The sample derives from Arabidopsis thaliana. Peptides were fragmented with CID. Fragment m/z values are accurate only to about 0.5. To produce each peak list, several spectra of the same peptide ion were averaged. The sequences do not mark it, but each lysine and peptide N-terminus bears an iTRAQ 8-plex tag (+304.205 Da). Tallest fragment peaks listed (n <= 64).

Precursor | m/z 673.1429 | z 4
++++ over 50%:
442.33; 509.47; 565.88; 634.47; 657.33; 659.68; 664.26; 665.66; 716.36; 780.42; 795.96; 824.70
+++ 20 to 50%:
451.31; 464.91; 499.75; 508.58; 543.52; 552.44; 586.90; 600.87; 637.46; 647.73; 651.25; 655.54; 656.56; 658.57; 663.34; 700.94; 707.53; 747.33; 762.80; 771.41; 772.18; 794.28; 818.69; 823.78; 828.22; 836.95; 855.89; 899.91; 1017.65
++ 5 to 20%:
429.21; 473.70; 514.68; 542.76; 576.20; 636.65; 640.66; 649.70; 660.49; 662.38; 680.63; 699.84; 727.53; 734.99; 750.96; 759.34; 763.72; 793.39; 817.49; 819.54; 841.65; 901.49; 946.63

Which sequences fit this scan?
VEQITAALQTGTSSDKK (confidence 0.99)

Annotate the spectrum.
y1 (451.31) | b8++ (565.88) | b10++ (680.63) | y8++ (716.36) | b12++ (759.34) | y9++ (780.42) | y10++ (836.95) | b6 (946.63) | b7 (1017.65)

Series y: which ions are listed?
y1, y8, y9 and y10.

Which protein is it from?
Beta carbonic anhydrase 1, chloroplastic (BCA1, P27140), residues 108 to 124.

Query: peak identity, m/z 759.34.
Ion: b12++. m/z: 759.34. Corresponds to the first 12 residues (VEQITAALQTGT), charge 2+.